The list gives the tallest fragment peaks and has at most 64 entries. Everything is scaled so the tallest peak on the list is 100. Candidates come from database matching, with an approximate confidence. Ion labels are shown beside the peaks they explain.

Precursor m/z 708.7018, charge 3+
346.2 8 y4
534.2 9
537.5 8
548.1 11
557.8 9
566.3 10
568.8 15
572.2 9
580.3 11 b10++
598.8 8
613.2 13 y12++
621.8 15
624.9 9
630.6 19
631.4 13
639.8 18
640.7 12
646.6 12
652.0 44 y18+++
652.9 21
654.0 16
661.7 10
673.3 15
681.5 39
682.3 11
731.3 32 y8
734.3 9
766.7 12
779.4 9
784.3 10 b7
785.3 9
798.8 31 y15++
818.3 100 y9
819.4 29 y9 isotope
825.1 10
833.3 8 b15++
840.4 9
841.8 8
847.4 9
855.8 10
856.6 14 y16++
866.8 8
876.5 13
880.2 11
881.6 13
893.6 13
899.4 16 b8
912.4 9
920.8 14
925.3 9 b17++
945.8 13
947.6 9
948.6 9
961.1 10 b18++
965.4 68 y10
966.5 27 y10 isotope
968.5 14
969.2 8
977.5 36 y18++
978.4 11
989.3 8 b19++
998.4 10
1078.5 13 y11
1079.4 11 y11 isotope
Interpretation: AVNQDKKN(deam)M(ox)LFSGTNIAAGK
Probability: 45%
Alternative assignments: AVNQ(deam)DKKNM(ox)LFSGTNIAAGK [25%]; AVN(deam)QDKKNM(ox)LFSGTNIAAGK [25%]
The peaks do not settle the modification site.

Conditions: The biological material was derived from Mus musculus. Conditions of this sample: material: heart ventricle lysate. Cleavage enzyme: trypsin. Instrument: LTQ Orbitrap Discovery, CID. Fragment m/z values are accurate only to about 0.5.